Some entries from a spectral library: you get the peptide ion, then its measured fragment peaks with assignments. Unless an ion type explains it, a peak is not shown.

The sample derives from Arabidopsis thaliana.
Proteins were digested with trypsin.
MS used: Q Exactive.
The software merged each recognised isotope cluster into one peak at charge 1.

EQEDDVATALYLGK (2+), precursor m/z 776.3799
mz=204.134 int=0.05 [y2+]
mz=240.097 int=0.39 [b2-H2O+]
mz=241.081 int=0.05 [b2-NH3+]
mz=258.108 int=0.08 [b2+]
mz=317.217 int=0.07 [y3+]
mz=480.281 int=0.15 [y4+]
mz=599.193 int=0.29 [b5-H2O+]
mz=698.265 int=0.07 [b6-H2O+]
mz=765.446 int=0.12 [y7+]
mz=836.482 int=1.00 [y8+]
mz=935.554 int=0.09 [y9+]
mz=1050.583 int=0.07 [y10+]
mz=1165.609 int=0.27 [y11+]
mz=1276.638 int=0.08 [y12-H2O+]
mz=1294.650 int=0.33 [y12+]
P(correct): 0.99